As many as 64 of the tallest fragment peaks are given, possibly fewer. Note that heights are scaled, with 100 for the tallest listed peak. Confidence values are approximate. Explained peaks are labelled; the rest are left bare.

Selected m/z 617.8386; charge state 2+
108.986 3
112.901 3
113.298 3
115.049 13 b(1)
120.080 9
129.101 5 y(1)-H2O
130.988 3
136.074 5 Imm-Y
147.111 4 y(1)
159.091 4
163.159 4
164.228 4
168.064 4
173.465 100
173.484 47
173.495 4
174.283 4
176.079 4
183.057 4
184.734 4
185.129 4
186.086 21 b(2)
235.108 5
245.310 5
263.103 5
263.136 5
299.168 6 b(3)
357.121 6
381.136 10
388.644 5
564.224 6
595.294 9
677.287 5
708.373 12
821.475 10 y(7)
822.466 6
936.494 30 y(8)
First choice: (+43.01)-AAIDGYLDLLK (0.85)
Modified residues: carbamylation on the N-terminus; Molecular formula: C56H91N13O18; Mass error: +1.7 ppm; Cleavages seen: 5 of 10; Source protein: Ankyrin repeat and SAM domain-containing 4B-like protein (ROHU_012289, A0A498LFB4); Location: 7-17; Stretches of unproven order: G5-L10

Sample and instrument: The biological source of the sample is Labeo rohita. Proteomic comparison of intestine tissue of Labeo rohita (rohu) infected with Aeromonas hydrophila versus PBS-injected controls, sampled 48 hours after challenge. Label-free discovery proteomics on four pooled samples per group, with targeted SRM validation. Protease for the digest: trypsin. Instrument: Orbitrap Fusion (fragmentation by HCD).